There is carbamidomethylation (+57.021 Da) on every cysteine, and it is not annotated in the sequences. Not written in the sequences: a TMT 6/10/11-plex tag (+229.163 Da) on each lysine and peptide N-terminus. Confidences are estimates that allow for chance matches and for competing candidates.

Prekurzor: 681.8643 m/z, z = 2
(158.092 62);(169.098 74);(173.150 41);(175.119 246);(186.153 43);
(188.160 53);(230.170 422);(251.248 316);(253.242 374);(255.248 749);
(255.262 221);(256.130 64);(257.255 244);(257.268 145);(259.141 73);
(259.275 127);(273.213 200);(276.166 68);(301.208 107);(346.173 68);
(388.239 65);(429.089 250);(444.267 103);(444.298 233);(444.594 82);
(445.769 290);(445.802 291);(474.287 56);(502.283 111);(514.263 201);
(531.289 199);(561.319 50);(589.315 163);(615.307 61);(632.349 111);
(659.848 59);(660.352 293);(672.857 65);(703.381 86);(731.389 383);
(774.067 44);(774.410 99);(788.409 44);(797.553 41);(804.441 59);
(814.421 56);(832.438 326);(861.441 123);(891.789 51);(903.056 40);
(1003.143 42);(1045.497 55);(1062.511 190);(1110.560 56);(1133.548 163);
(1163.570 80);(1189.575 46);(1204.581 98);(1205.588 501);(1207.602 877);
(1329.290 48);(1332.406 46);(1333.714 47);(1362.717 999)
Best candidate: ASNSAATPASTR
Confidence: 0.99
Other contenders: none close
PTMs: only the fixed ones
Elemental formula: C52[13C]4H96N17[15N]O21
Explained intensity: 45%
Observed mass: 1361.714 Da
Fragment matches: y1 (175.119), y2 (276.166), y5 (531.289), y7 (703.381), y8 (774.410), y9 (861.441), y11 (1062.511), b1 (301.208), b2 (388.239), b3 (502.283), b4 (589.315), b5 (660.352), b6 (731.389), b7 (832.438), y1-17 (158.092), y2-17 (259.141), y3-17 (346.173), y5-17 (514.263), y6-17 (615.307), y11-17 (1045.497), b7-18 (814.421), a1 (273.213), a3 (474.287), a4 (561.319), a7 (804.441), parent-18^2 (672.857), parent (1362.717), internal PAS (256.130), intact tag (230.170)

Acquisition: The analysed material came from Cyprinodon variegatus. Conditions of this sample: run type: fraction series; material: liver; sex: male; TMT mix: 5 ethinyl estradiol 100 ng/L pools and 5 solvent control (DMSO) pools; time: 7 days exposure. The proteins underwent trypsin digestion. Instrument used: LTQ Orbitrap Elite.